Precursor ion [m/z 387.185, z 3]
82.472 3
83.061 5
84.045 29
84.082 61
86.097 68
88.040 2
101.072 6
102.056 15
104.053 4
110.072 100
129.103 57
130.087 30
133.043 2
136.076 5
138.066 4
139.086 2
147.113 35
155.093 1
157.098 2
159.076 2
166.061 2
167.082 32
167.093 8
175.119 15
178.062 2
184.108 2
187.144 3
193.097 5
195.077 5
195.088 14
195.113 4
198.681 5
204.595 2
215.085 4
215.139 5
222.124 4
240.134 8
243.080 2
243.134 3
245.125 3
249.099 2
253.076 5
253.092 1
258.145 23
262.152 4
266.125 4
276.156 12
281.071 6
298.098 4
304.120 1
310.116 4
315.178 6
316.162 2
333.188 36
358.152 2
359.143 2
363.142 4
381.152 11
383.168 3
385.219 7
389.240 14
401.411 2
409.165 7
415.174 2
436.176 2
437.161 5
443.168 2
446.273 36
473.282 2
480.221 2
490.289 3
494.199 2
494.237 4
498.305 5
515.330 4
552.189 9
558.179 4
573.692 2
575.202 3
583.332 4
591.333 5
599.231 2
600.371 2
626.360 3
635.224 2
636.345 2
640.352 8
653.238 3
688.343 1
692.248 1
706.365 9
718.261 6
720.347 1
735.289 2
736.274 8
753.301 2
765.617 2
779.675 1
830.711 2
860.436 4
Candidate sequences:
  QMGHDTTLEK (prob. 0.99)
Share of listed intensity explained: 57%; Cleavages seen: 6 of 9; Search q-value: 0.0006; Taxon: Schistosoma mansoni; Residues the ladder does not order: Q1-H4
Fragment assignments: Imm-E-H2O = 84.045, Imm-K-NH3 = 84.082, Imm-L/I = 86.097, Imm-D = 88.040, a1 = 101.072, Imm-E = 102.056, Imm-M = 104.053, Imm-H = 110.072, y1-H2O = 129.103, y1-NH3 = 130.087, y1 = 147.113, b2-NH3 = 243.080, y2-H2O = 258.145, y2 = 276.156, int. GHD = 310.116, y3 = 389.240, b4-H2O = 436.176, b4-NH3 = 437.161, y4 = 490.289, b5-NH3 = 552.189, y5 = 591.333, b6-NH3 = 653.238, y6-H2O = 688.343, y6 = 706.365, b7-H2O = 753.301

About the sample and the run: Sample organism: Schistosoma mansoni. The peptides result from digestion with trypsin.